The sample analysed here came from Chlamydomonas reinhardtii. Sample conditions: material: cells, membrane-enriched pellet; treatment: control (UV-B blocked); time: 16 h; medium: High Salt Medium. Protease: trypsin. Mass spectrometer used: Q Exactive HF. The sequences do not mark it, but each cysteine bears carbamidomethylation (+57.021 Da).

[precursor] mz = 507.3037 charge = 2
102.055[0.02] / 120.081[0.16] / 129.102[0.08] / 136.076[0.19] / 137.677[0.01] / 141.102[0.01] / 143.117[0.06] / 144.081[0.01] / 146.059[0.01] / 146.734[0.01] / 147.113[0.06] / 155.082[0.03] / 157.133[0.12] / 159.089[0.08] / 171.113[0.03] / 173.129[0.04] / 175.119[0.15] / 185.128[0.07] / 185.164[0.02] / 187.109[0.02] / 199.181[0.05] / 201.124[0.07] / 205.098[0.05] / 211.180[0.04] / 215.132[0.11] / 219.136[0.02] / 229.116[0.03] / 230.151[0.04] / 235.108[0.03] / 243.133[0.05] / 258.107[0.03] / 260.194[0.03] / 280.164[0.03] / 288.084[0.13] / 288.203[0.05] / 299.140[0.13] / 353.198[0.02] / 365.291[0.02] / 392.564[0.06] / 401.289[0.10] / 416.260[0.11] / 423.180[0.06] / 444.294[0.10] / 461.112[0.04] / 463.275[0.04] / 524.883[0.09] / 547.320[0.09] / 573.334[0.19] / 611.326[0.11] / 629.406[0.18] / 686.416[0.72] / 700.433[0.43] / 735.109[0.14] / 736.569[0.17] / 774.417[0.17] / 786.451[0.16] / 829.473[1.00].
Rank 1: ALEAVELIR
Confidence: very strong
Chemical formula: C45H80N12O14 | Calculated monoisotopic mass: 1012.5917 Da | Intensity explained: 36% | Measured neutral mass: 1012.593 Da
Peaks accounted for:
102.055[0.02] [immonium E] / 120.081[0.16] [none] / 129.102[0.08] [none] / 136.076[0.19] [none] / 137.677[0.01] [none] / 141.102[0.01] [none] / 143.117[0.06] [none] / 144.081[0.01] [none] / 146.059[0.01] [none] / 146.734[0.01] [none] / 147.113[0.06] [none] / 155.082[0.03] [none] / 157.133[0.12] [a2] / 159.089[0.08] [none] / 171.113[0.03] [none] / 173.129[0.04] [none] / 175.119[0.15] [y1] / 185.128[0.07] [b2] / 185.164[0.02] [none] / 187.109[0.02] [none] / 199.181[0.05] [none] / 201.124[0.07] [none] / 205.098[0.05] [none] / 211.180[0.04] [none] / 215.132[0.11] [none] / 219.136[0.02] [none] / 229.116[0.03] [none] / 230.151[0.04] [none] / 235.108[0.03] [none] / 243.133[0.05] [none] / 258.107[0.03] [none] / 260.194[0.03] [none] / 280.164[0.03] [none] / 288.084[0.13] [none] / 288.203[0.05] [y2] / 299.140[0.13] [none] / 353.198[0.02] [none] / 365.291[0.02] [none] / 392.564[0.06] [none] / 401.289[0.10] [y3] / 416.260[0.11] [none] / 423.180[0.06] [none] / 444.294[0.10] [none] / 461.112[0.04] [none] / 463.275[0.04] [y8-NH3++] / 524.883[0.09] [none] / 547.320[0.09] [none] / 573.334[0.19] [none] / 611.326[0.11] [none] / 629.406[0.18] [y5] / 686.416[0.72] [none] / 700.433[0.43] [y6] / 735.109[0.14] [none] / 736.569[0.17] [none] / 774.417[0.17] [none] / 786.451[0.16] [none] / 829.473[1.00] [y7].